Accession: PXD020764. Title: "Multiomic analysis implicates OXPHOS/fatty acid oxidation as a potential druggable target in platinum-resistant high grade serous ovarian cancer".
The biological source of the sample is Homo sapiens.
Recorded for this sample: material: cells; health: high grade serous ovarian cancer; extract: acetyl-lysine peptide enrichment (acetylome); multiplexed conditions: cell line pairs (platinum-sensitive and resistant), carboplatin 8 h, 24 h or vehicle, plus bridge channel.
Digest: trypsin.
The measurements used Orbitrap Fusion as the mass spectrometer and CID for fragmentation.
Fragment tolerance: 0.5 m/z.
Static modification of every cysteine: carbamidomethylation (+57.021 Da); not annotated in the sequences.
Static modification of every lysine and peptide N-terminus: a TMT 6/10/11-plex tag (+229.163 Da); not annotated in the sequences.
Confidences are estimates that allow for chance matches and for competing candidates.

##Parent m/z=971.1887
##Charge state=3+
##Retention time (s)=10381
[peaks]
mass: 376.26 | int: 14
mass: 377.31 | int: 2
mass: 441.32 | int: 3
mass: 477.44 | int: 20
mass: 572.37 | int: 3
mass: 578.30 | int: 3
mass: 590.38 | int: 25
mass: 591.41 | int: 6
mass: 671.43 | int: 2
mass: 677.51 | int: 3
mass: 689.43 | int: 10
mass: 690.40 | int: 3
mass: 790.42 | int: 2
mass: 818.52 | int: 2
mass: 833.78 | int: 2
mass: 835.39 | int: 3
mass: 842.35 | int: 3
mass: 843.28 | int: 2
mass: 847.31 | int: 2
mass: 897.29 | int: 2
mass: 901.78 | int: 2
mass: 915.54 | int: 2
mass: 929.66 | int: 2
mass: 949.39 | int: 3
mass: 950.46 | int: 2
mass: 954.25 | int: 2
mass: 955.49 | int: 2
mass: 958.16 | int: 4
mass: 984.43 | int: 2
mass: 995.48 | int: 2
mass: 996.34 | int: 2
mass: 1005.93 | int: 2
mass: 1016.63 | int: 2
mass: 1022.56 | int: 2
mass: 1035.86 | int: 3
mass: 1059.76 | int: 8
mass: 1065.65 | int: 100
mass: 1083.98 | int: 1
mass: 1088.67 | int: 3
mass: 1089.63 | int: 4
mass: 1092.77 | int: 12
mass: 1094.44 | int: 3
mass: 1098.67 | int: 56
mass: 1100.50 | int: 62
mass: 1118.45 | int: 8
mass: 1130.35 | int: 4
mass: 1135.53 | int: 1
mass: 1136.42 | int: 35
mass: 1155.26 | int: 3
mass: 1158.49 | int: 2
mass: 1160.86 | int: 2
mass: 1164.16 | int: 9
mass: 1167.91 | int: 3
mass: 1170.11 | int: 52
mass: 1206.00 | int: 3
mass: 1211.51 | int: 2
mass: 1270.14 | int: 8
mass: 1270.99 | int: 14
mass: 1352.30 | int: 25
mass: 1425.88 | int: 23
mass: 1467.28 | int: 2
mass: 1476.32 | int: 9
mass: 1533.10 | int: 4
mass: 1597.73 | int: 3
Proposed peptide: EIIDTNGAGDAFVGGFLSQLVSDK (prob. 90%)
Modified residues: only the fixed ones | Formula: C124[13C]8H209N29[15N]2O42 | Calculated mass: 2910.5380 Da | Mass error: +2.1 ppm | Explained intensity: 17% | From protein: Adenosine kinase (ADK, P55263) | Observed mass: 2910.544 Da | Residues the ladder does not order: E1-I3, D4-N6, G7-G9, D10-Q19, S22-D23
Explained peaks: 376.26 is y1+ | 377.31 is y1+ iso1 | 578.30 is y3+ | 677.51 is y4+ | 790.42 is y5+ | 915.54 is b6+ | 1100.50 is b9+ | 1118.45 is b20++ or y8+ | 1164.16 is y21++